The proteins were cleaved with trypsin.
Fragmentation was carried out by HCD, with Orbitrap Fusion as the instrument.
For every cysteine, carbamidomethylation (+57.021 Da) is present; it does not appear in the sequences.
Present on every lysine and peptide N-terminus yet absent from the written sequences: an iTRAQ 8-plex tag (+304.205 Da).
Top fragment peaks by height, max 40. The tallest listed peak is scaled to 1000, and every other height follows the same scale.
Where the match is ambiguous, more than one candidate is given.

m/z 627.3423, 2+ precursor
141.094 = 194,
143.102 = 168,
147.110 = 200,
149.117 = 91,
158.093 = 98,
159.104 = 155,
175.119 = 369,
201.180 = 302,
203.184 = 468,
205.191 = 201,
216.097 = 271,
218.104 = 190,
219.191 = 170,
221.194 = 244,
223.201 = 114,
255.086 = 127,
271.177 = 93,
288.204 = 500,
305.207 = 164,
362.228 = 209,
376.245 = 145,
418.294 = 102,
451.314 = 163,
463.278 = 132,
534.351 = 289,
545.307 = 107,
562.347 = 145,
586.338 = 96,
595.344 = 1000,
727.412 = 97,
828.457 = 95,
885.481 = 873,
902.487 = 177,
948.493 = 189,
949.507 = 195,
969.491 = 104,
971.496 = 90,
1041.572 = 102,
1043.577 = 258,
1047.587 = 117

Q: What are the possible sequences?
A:
#1 GTVM[+15.9949]GAELR | 0.85
#2 GTVM[+15.9949]GAEIR | 0.15

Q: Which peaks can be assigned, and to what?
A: y1-NH3 at 158.093, y1 at 175.119, y2-NH3 at 271.177, y2 at 288.204, b1 at 362.228, b2 at 463.278, a3 at 534.351, y5 at 545.307, b3 at 562.347, precursor-CH4SO^2 at 595.344, y7-CH4SO at 727.412, y8-CH4SO at 828.457, b7-CH4SO at 902.487, b7-H2O at 948.493

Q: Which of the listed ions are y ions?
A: y1, y2 and y5.

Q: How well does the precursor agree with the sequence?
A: theoretical_mz=627.3449; error=-4.1 ppm.

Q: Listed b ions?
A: b1, b2 and b3.

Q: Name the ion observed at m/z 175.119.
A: The signal at m/z 175.119 corresponds to y1, namely the last residue (R), charge 1+.